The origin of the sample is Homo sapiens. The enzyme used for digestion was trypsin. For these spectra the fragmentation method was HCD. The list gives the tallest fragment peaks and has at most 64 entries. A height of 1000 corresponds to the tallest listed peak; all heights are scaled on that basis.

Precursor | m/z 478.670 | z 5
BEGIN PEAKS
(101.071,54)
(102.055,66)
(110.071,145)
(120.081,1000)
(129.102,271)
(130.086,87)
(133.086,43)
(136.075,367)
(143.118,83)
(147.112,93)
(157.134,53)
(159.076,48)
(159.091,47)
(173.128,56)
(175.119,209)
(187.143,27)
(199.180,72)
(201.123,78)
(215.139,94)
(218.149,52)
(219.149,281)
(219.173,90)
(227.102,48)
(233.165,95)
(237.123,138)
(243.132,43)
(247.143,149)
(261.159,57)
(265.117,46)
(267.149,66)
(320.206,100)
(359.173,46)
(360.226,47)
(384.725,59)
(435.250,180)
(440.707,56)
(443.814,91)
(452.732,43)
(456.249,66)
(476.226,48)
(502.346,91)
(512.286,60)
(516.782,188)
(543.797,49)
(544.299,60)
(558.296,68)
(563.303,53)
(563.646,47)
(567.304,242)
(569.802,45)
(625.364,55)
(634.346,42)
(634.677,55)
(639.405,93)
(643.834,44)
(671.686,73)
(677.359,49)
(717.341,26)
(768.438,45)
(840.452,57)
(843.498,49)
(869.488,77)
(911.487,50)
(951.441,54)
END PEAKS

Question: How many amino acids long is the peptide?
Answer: Peptide length = 20 residues.

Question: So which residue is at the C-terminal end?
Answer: Lysine, symbol K.

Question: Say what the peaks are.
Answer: 147.112 -> y1 +K | 502.346 -> y4 +AKR | 639.405 -> y5 +H | 320.206 -> y5²⁺ | 768.438 -> y6 +E | 384.725 -> y6²⁺ | 869.488 -> y7 +T | 435.250 -> y7²⁺ | 516.782 -> y8²⁺ +Y | 567.304 -> y9²⁺ +T | 563.303 -> y14³⁺ | 634.346 -> y16³⁺ +NV | 677.359 -> y17³⁺ +E | 247.143 -> b2 +VF | 360.226 -> b3 +L | 543.797 -> b9²⁺ | 129.102 -> y1-H2O | 130.086 -> y1-NH3 | 558.296 -> y9-H2O²⁺ | 643.834 -> y11-NH3²⁺ | 219.149 -> a2 | 173.128 -> VT-CO internal | 201.123 -> VT internal | 215.139 -> LE-CO internal | 233.165 -> FL-CO internal | 237.123 -> TY-CO internal | 243.132 -> LE internal | 261.159 -> FL internal | 265.117 -> TY internal | 102.055 -> E immonium | 110.071 -> H immonium | 120.081 -> F immonium | 136.075 -> Y immonium | 544.299 -> b9²⁺ 13C | 634.677 -> y16³⁺ 13C

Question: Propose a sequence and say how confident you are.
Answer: VFLENVIRDAVTYTEHAKRK
Confidence: 99%
Could also be: -

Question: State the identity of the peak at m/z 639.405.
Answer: The peak at m/z 639.405 is the ion y5, which here means the last 5 residues (HAKRK), charge 1+.

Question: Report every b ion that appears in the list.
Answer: b2, b3 and b9.

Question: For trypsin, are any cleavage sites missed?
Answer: 3 missed, following R8, K18 and R19.

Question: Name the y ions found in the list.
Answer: y1, y4, y5, y6, y7, y8, y9, y14, y16 and y17.